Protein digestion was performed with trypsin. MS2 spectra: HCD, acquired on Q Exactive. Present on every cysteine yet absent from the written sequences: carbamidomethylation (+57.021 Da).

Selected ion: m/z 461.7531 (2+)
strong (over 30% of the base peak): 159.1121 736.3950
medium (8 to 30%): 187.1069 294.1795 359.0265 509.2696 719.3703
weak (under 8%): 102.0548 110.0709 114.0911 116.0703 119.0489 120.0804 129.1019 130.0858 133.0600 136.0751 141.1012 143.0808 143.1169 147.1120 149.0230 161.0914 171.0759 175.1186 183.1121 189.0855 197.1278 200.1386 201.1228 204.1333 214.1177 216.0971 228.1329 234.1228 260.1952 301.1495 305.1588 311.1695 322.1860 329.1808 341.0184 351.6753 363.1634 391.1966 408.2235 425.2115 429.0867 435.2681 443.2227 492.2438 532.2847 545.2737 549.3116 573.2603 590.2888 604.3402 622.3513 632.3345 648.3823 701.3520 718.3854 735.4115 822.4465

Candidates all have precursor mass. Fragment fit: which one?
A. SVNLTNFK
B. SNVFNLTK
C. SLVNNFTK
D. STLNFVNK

Answer: A (SVNLTNFK).

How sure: 99%
What each peak is:
120.0804 Imm-F
129.1019 y(1)-H2O
130.0858 y(1)-NH3
147.1120 y(1)
159.1121 a(2)
187.1069 b(2)
200.1386 int. NL-CO
214.1177 int. VN
216.0971 int. TN
228.1329 int. NL
294.1795 y(2)
301.1495 b(3)
311.1695 int. NLT-H2O
329.1808 int. NLT
363.1634 int. TNF
391.1966 y(3)-NH3
408.2235 y(3)
443.2227 int. NLTN
492.2438 y(4)-NH3
509.2696 y(4)
604.3402 y(5)-H2O
622.3513 y(5)
718.3854 y(6)-H2O
719.3703 y(6)-NH3
736.3950 y(6)